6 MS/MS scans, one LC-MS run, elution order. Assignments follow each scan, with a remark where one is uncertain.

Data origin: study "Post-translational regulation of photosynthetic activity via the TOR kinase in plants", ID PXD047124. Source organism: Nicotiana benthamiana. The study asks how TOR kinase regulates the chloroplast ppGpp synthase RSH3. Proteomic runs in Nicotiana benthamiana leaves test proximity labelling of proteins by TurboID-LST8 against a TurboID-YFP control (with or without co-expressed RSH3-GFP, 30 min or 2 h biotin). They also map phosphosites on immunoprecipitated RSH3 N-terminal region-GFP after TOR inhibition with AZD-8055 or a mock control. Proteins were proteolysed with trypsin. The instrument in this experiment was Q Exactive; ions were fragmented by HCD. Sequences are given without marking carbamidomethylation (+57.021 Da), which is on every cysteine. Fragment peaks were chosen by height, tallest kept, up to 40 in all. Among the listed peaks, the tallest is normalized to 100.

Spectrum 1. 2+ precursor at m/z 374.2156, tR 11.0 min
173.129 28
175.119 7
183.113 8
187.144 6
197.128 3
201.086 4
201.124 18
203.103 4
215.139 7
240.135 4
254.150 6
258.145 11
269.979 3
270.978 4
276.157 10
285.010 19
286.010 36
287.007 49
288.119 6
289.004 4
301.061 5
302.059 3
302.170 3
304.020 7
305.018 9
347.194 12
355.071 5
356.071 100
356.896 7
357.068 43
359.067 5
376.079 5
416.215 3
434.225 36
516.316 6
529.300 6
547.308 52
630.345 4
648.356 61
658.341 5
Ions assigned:
mz,ion
276.157,y2
347.194,y3
434.225,y4
547.308,y5
648.356,y6
201.124,b2
258.145,y2-H2O
416.215,y4-H2O
529.300,y5-H2O
630.345,y6-H2O
183.113,b2-H2O
173.129,a2
187.144,int. TL-CO
197.128,int. TL-H2O
201.086,int. AE
215.139,int. TL
288.119,int. SAE
302.170,int. TLS
Proposed peptides:
1) VTLSAEK (highly likely)
Precursor neutral mass: 746.417 Da

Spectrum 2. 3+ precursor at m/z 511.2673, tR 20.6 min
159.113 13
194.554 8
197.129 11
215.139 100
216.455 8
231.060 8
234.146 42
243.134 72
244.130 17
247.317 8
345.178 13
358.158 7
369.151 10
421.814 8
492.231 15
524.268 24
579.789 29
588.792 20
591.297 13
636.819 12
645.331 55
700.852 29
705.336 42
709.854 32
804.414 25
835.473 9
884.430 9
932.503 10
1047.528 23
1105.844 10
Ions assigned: none
Proposed peptides: no confident match
Precursor neutral mass: 1530.780 Da

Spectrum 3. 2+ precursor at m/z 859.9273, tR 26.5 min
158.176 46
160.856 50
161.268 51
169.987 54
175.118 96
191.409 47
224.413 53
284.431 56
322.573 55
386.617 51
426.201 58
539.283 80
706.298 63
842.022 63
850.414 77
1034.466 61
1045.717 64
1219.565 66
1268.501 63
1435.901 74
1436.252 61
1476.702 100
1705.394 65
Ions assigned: none
Proposed peptides: unassigned
Precursor neutral mass: 1717.840 Da

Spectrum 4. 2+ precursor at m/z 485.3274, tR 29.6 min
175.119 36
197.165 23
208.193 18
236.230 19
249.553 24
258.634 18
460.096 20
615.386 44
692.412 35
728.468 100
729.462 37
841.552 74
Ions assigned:
mz,ion
175.119,y1
615.386,y5
728.468,y6
841.552,y7
Proposed peptides:
1) KILIDLVR (highly likely)
Precursor neutral mass: 968.640 Da

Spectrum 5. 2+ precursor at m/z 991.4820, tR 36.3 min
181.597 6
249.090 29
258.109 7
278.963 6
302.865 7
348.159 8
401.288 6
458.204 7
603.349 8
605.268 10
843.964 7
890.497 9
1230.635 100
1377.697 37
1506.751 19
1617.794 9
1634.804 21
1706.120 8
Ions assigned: none
Proposed peptides: unknown
Precursor neutral mass: 1980.949 Da

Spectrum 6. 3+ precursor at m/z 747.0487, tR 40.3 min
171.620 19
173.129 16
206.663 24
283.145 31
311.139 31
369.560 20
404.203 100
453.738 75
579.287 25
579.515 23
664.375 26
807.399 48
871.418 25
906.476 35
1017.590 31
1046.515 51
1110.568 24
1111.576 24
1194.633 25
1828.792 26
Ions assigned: none
Proposed peptides: unidentified
Precursor neutral mass: 2238.124 Da